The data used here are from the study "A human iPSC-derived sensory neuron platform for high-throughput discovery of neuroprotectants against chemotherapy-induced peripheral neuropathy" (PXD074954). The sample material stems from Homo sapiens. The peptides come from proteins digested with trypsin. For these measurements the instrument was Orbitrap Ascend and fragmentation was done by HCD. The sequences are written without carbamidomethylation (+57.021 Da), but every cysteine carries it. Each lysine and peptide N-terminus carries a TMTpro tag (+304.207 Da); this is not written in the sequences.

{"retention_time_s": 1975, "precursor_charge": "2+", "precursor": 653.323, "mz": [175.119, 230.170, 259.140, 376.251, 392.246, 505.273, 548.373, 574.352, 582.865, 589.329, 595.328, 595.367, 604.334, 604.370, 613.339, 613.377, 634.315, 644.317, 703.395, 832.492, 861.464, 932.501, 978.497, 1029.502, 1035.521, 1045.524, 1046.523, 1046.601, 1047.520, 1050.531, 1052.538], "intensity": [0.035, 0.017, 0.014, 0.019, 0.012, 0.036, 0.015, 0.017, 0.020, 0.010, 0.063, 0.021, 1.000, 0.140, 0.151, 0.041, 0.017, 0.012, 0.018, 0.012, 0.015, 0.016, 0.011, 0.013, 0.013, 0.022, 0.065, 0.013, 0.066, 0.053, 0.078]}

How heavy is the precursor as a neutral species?
Evaluating 2 × (m/z − 1.00728) gives 1304.631 Da.

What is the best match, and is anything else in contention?
SLS(ph)ESAATR
Estimated probability: 0.95

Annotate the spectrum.
175.119 -> y1 | 505.273 -> y5 | 634.315 -> y6 | 392.246 -> b1 | 259.140 -> y2-NH3 | 574.352 -> b3-H3PO4 | 703.395 -> b4-H3PO4 | 861.464 -> b6-H3PO4 | 932.501 -> b7-H3PO4 | 604.334 -> precursor-H3PO4(2+) | 644.317 -> precursor-H2O(2+)

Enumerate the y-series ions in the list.
y1, y5 and y6.

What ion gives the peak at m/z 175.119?
The peak at m/z 175.119 is assigned to y1, which represents the last residue (R), charge 1+.